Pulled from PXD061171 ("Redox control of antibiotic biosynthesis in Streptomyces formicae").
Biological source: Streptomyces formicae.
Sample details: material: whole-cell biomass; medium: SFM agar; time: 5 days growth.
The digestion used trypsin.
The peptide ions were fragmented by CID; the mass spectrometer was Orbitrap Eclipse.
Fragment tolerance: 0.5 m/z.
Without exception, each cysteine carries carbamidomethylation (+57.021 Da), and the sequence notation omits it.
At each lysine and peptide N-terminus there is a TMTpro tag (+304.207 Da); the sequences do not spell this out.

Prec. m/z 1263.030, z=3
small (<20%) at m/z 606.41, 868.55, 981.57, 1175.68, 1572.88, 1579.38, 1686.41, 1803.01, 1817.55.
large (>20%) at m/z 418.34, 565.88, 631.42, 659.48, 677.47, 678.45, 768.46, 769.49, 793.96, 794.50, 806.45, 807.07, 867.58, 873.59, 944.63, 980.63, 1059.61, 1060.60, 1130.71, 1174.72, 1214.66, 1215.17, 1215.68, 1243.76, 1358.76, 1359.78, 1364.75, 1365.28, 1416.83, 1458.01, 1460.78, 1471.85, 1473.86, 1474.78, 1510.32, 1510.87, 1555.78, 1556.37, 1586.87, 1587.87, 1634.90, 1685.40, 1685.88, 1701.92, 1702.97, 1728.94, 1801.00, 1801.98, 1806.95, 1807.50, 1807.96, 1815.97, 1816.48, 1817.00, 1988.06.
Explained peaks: 418.34 b1, 565.88 b9++, 606.41 b3, 631.42 y5, 659.48 b4-H2O, 677.47 b4, 678.45 b4 isotope, 768.46 y6, 769.49 y6 isotope, 794.50 y15++, 867.58 y7, 868.55 y7 isotope, 873.59 b6, 944.63 b7, 980.63 y8, 981.57 y8 isotope, 1059.61 b8, 1060.60 b8 isotope, 1130.71 b9, 1174.72 y10, 1175.68 y10 isotope, 1214.66 b23++, 1215.17 y24++, 1243.76 b10, 1358.76 b11, 1359.78 b11 isotope, 1364.75 y27++, 1458.01 y29++, 1460.78 b28++, 1471.85 b12, 1474.78 y14, 1510.32 b29++, 1555.78 y31++, 1572.88 b13, 1587.87 y15, 1634.90 y33++, 1685.40 y34++, 1728.94 b15, 1806.95 b34++, 1988.06 y19
What it could be: {"ITSAPVADALDLTGVASVVDIGGGQ(deam)GHLVHTLLER": "55%", "ITSAPVADALDLTGVASVVDIGGGQGHLVHTLLER at M+1": "10%"}
Either deamidation, or the instrument picked a heavier isotope.